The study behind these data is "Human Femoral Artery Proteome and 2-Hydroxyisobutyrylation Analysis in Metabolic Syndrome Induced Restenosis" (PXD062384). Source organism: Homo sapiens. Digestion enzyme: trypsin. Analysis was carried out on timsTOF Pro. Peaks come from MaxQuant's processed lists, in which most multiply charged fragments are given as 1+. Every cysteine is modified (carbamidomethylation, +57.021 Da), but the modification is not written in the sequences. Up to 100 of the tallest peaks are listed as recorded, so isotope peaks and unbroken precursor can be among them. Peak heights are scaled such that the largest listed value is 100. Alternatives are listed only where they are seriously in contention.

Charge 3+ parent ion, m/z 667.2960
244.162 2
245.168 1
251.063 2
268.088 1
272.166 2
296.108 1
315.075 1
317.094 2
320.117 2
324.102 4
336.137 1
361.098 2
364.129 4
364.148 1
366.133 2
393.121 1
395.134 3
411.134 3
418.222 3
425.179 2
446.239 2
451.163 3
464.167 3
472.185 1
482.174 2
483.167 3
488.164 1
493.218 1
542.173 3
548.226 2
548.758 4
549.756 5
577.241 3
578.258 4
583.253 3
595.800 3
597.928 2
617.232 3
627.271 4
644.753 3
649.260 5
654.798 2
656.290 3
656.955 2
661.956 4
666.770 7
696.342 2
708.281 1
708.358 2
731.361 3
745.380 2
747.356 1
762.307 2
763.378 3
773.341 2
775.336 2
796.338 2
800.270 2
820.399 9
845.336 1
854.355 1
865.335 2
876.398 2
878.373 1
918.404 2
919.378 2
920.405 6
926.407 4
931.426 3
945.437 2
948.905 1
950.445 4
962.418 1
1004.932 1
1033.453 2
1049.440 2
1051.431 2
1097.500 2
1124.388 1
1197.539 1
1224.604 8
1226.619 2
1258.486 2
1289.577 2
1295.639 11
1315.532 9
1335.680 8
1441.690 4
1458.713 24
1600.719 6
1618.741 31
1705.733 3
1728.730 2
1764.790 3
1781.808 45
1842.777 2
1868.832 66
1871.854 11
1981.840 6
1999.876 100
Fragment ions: 244.16 = y2 +PK, 418.22 = y4 +SS, 578.26 = y5 +C, 763.38 = y7 +GK, 820.40 = y8 +G, 548.76 = y10²⁺ +FE, 1224.60 = y11 +K, 1295.64 = y12 +A, 1458.71 = y13 +Y, 1618.74 = y14 +C, 1781.81 = y15 +Y, 1868.83 = y16 +S, 542.17 = b4, 1051.43 = b8, 931.43 = y9-H2O, 1441.69 = y13-NH3, 1600.72 = y14-H2O, 1764.79 = y15-NH3, 926.41 = y16-NH3²⁺, 364.13 = b3-H2O, 1999.88 = precursor, 296.11 = internal YC-CO, 324.10 = internal YC, 393.12 = internal SYC-H2O, 411.13 = internal SYC
Call: MSYCYAKFEGGKCSSPK
Estimated probability: 99%
Modifications: only the fixed ones | Formula: C86H130N22O27S3 | Calculated monoisotopic mass: 1998.8638 Da | Precursor mass error: +1.2 ppm | Measured neutral mass: 1998.866 Da | Stretches of unproven order: G11-K12, P16-K17